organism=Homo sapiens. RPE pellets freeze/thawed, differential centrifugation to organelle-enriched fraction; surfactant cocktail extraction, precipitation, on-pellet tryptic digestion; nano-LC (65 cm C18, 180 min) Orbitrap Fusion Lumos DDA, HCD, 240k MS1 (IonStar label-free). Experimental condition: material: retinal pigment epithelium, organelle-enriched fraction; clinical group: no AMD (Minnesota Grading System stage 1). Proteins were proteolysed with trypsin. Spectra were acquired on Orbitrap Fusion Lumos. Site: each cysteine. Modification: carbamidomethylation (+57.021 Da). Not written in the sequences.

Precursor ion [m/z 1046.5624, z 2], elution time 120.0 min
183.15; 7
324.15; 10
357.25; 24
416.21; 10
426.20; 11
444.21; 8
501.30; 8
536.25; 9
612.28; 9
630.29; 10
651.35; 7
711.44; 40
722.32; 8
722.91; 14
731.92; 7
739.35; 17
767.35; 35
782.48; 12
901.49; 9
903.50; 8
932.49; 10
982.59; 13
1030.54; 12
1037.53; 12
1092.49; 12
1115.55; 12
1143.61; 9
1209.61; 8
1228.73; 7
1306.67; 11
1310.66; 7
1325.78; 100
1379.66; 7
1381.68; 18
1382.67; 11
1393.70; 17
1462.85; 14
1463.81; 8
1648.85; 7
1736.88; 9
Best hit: TAN(deam)GVWHPFVTVAPLGSPLK, probability 75%
Annotation: int. WH (324.15) | y3 (357.25) | a5 (416.21) | b5-H2O (426.20) | b5 (444.21) | y5 (501.30) | b6-H2O (612.28) | b6 (630.29) | y7 (711.44) | y14-H2O²⁺ (722.91) | y14²⁺ (731.92) | a7 (739.35) | b7 (767.35) | y8 (782.48) | y10 (982.59) | y12 (1228.73) | b12 (1310.66) | y13 (1325.78) | b13 (1381.68) | y14 (1462.85) | b16 (1648.85)